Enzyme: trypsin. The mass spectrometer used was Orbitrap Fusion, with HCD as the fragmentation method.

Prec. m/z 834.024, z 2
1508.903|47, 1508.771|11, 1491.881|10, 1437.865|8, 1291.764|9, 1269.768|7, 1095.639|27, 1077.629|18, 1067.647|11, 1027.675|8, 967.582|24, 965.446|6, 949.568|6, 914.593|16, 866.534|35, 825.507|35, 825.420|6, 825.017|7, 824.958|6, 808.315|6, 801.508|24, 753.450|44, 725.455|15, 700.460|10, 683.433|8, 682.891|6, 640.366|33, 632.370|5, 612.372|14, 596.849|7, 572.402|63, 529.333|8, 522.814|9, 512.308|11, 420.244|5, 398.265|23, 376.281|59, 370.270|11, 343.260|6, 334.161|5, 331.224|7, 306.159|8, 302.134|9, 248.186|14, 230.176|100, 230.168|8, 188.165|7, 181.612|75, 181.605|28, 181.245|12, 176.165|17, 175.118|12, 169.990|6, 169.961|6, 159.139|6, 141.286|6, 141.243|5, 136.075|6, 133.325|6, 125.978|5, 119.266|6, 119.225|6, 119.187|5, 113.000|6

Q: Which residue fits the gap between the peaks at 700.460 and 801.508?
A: The gap equals 101.048 and corresponds to threonine (T), which has a residue mass of 101.048.

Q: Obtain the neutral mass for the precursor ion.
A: 1666.033 Da, which is the difference m/z − 1.00728 multiplied by 2.

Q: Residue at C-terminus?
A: Lysine, K.

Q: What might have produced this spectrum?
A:
#1 [TMT6plex]-PANQLLTQPVK[TMT6plex], probability 99%

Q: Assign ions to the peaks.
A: 370.270: a2, 376.281: y1, 398.265: b2, 512.308: b3, 572.402: y3, 612.372: a4, 640.366: b4, 683.433: y4-17, 700.460: y4, 725.455: a5, 753.450: b5, 801.508: y5, 825.017: parent-18^2, 825.507: parent-17^2, 866.534: b6, 914.593: y6, 949.568: b7-18, 967.582: b7, 1027.675: y7, 1067.647: a8, 1077.629: b8-18, 1095.639: b8, 1269.768: y9, 1291.764: b10

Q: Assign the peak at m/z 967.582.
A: m/z 967.582 represents b7, namely the first 7 residues (PANQLLT), charge 1+.

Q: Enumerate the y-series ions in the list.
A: y1, y3, y4, y5, y6, y7 and y9.

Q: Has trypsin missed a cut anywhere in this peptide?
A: It has none.